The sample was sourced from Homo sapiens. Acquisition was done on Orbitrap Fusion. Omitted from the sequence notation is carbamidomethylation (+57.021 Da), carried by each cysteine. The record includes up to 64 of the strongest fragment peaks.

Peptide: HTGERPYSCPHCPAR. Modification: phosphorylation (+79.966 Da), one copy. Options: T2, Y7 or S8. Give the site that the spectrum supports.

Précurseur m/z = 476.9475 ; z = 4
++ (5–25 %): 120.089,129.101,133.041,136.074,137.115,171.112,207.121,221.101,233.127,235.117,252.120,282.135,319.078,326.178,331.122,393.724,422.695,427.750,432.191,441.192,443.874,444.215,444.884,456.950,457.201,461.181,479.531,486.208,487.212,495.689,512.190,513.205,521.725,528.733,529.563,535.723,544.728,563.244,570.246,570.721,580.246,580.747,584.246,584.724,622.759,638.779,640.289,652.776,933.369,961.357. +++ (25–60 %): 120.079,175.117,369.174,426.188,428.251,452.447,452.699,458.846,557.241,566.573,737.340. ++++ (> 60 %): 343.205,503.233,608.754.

The location is T2: HT(ph)GERPYSCPHCPAR. Agreement with b5 2+ at 331.122, y13 3+ at 529.563 and y10 2+ at 622.759 is found for T2 but not for Y7. Ion(s) b5 2+ at 331.122, y13 3+ at 529.563 and y10 2+ at 622.759: match for T2, no match for S8.

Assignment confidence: very high
Peak labels:
503.233 y4
343.205 y3
452.447 precursor-H3PO4 4+
175.117 y1
737.340 y6
452.699 precursor-H3PO4 4+ isotope
369.174 y6 2+
640.289 y5
207.121 internal-PH-CO
331.122 b5 2+
133.041 C(cam) immonium
529.563 y13 3+
622.759 y10 2+
535.723 b9-H3PO4 2+
584.246 b10-H3PO4 2+
221.101 b2-H3PO4
252.120 y4 2+
326.178 y3-NH3
652.776 b11-H3PO4 2+
136.074 Y immonium
235.117 internal-PH
319.078 b2
461.181 b7 2+
282.135 b5-H3PO4 2+
486.208 y4-NH3
495.689 b8-H2O 2+